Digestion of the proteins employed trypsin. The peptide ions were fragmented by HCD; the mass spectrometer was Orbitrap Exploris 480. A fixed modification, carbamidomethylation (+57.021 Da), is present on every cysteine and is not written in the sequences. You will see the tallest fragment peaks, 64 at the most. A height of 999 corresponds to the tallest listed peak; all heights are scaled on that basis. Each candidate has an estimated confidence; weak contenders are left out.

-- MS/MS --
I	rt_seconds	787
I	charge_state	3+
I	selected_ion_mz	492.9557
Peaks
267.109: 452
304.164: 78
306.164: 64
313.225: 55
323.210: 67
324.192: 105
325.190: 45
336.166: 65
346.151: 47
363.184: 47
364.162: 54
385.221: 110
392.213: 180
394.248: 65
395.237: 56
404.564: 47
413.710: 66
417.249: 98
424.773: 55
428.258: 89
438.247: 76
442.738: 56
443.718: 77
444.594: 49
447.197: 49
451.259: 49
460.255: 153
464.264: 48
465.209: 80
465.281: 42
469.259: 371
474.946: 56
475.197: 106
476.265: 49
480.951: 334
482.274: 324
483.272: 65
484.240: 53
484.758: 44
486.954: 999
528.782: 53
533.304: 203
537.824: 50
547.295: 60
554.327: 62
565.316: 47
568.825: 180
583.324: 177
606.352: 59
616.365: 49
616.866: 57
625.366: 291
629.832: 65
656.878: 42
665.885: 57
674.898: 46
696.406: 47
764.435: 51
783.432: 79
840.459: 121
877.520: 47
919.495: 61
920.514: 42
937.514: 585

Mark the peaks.
a3	313.225
b3-H2O	323.210
b3-NH3	324.192
internal TPH	336.166
y3	385.221
b4-H2O	394.248
y12+++	417.249
y9-H2O++	460.255
y4-H2O	464.264
y9++	469.259
y4	482.274
precursor-H2O+++	486.954
y10++	533.304
b11-H2O++	537.824
y5-H2O	565.316
y11++	568.825
y5	583.324
b12-H2O++	606.352
y12-H2O++	616.365
y12-H2O++ iso1	616.866
y12++	625.366
b13-H2O++	656.878
b13++	665.885
y13++	674.898
y6	696.406
b8-NH3	764.435
y7	783.432
y8	840.459
b9-NH3	877.520
y9-H2O	919.495
y9	937.514

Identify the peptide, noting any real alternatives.
QVLAKPGSITPHTK - 0.99